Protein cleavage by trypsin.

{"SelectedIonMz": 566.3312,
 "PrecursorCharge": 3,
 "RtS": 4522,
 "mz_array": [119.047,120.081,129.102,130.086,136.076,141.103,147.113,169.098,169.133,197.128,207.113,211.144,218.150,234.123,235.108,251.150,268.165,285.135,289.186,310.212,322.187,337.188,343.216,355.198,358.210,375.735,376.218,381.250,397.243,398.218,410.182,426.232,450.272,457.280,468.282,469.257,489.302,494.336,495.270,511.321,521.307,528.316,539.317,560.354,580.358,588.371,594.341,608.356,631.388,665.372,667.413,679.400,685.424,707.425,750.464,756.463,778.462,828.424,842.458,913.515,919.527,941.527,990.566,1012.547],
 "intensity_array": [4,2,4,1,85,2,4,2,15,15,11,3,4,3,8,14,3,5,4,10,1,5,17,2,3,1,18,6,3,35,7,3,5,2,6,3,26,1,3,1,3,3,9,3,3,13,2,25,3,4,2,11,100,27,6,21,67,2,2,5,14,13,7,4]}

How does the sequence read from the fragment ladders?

Precursor (3+) at m/z 566.3312: neutral mass 1695.972 Da.

y series, C-terminal end first, starting from the mass of water plus a proton (19.018):
y1 147.113: +128.095 = K
y2 218.150: +71.037 = A
y3 289.186: +71.036 = A
y4 376.218: +87.032 = S
y5 489.302: +113.084 = L/I
y6 588.371: +99.069 = V
y7 685.424: +97.053 = P
y8 756.463: +71.039 = A
y9 919.527: +163.064 = Y
y10 990.566: +71.039 = A
Beyond the last y ion, up to the whole peptide (MH+): 706.41 = a stretch that the mass alone does not identify

b series, read from the N-terminus, starting from a proton (1.007):
b2 251.150: +250.143 = a gap that may be H + L/I (this step gives no order)
b3 398.218: +147.068 = F
b4 495.270: +97.052 = P
b5 608.356: +113.086 = L/I
b6 707.425: +99.069 = V
b7 778.462: +71.037 = A
b8 941.527: +163.065 = Y

Result: <250.143>FPLVAYAPVLSAAK, incomplete where a mass is shown. Read L as L or I.

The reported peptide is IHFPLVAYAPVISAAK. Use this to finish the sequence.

IH accounts for the 250.143 gap (calc. 250.143).
Its calculated mass is 1695.971 Da, and the precursor gives 1695.972.

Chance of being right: 99%
What each peak is: y7 = 685.424, imm Y = 136.076, b7 = 778.462, b3 = 398.218, b6 = 707.425, y5 = 489.302, b5 = 608.356, y8 = 756.463, y4 = 376.218, y7(2+) = 343.216, int PV = 197.128, int PV-CO = 169.133, b2 = 251.150, y9 = 919.527, y6 = 588.371, b8 = 941.527, int AY-CO = 207.113, int PLV = 310.212, int PVISAA = 539.317, int AY = 235.108, y10 = 990.566, int PLVA = 381.250, int PVISA = 468.282, a7 = 750.464, int HF = 285.135, y1 = 147.113, y2 = 218.150, y3 = 289.186, y1-H2O = 129.102, y4-H2O = 358.210, int APV = 268.165, int PVIS = 397.243, a5 = 580.358, int PL = 211.144, b4 = 495.270, imm F = 120.081, y7-H2O = 667.413, int AP = 169.098, int FPLV = 457.280, int AP-CO = 141.103, y1-NH3 = 130.086